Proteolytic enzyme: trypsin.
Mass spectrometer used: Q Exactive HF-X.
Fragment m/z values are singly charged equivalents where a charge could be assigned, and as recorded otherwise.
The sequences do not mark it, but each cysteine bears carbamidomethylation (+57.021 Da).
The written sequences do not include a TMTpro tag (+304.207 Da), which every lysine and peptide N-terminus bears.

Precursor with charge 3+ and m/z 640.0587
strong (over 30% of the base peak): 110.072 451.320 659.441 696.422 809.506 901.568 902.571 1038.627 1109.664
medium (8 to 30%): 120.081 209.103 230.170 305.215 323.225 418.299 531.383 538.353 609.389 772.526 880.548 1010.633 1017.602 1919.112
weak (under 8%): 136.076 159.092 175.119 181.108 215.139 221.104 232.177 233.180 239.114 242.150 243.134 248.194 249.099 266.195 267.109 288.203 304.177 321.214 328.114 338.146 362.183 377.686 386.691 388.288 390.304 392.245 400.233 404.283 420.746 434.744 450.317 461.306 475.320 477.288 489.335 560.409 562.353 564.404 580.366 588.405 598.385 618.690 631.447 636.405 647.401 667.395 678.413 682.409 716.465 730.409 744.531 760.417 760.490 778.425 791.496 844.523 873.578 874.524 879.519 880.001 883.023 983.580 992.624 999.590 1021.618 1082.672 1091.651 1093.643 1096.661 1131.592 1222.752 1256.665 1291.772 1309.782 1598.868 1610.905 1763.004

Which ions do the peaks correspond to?
y1 451.32
y2 538.35
y3 609.39
y4 696.42
y5 809.51
y6 880.55
y7 1017.60
b1 418.30
b2 531.38
b3 659.44
b4 772.53
b5 901.57
b6 1038.63
b7 1109.66
b8 1222.75
b9 1309.78
y4-H2O 678.41
y5-H2O 791.50
y7-H2O 999.59
b7-H2O 1091.65
b9-H2O 1291.77
a1 390.30
a3 631.45
a4 744.53
a5 873.58
a6 1010.63
internal HA-CO 181.11
internal HA 209.10
internal LE-CO 215.14
internal EH-CO 239.11
internal LQ 242.15
internal LE 243.13
internal EH-H2O 249.10
internal EH 267.11
internal EHA 338.15
H immonium 110.07
intact tag 305.22

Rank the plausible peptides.
LLQLEHALSASK (confident, 99%)

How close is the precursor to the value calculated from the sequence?
Against the calculated m/z of 640.0588, the error is -0.1 ppm.